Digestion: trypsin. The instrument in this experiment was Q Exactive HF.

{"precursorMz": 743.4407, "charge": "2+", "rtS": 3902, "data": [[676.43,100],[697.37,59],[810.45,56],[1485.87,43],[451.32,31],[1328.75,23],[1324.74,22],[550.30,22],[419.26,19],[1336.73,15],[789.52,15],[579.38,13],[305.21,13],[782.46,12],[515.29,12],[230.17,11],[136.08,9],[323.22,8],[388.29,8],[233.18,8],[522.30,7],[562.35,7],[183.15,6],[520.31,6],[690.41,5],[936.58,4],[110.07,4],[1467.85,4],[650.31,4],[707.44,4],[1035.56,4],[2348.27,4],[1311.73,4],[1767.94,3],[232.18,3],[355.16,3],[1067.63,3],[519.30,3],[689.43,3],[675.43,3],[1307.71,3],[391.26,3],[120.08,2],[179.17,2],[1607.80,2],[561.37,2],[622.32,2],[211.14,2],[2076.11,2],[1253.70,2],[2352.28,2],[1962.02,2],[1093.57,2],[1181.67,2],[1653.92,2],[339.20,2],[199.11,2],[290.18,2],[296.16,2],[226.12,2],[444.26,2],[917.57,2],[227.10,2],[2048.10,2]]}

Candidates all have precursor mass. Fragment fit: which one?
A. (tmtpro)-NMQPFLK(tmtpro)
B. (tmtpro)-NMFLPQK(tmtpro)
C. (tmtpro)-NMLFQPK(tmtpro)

B: (tmtpro)-NMFLPQK(tmtpro). Ion matches (b and y): 6 for A, 11 for B and 8 for C.

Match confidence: firm, 99%
Peak annotations:
  451.32 y1
  579.38 y2
  676.43 y3
  789.52 y4
  936.58 y5
  1067.63 y6
  419.26 b1
  550.30 b2
  697.37 b3
  810.45 b4
  1035.56 b6
  561.37 y2-H2O
  562.35 y2-NH3
  391.26 a1
  522.30 a2
  782.46 a4
  1485.87 prec
  183.15 int(LP-CO)
  211.14 int(LP)
  226.12 int(PQ)
  339.20 int(LPQ)
  120.08 immonium F
  305.21 whole tag